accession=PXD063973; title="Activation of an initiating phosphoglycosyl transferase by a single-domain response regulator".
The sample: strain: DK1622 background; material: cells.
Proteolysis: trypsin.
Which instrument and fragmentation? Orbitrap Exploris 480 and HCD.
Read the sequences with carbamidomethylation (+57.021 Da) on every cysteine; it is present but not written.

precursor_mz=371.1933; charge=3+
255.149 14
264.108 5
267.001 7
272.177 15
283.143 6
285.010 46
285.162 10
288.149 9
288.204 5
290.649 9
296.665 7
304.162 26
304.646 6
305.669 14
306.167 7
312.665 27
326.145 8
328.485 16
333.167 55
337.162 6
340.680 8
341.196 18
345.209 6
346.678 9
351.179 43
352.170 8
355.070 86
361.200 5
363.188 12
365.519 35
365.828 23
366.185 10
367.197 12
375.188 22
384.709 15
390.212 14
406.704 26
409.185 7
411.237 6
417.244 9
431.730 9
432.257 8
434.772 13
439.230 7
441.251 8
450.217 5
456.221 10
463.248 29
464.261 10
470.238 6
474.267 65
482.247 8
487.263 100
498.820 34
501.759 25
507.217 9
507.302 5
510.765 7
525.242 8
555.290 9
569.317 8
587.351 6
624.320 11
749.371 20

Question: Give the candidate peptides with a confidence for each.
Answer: WLSTHPTNR
Assignment confidence: 99%

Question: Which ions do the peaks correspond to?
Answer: 487.26 is y4 | 365.52 is prec-NH3+++ | 463.25 is y8++ | 312.67 is y5++ | 406.70 is y7++ | 272.18 is a2 | 390.21 is y3 | 363.19 is y6++ | 624.32 is y5 | 326.15 is int. STH | 439.23 is int. LSTH | 470.24 is b4-H2O
Probable co-eluting peptide: AQHTSLGLER, charge 3, m/z 371.20; its peaks: 304.16 is y2 | 337.16 is b3 | 417.24 is y3 | 474.27 is y4 | 525.24 is b5 | 587.35 is y5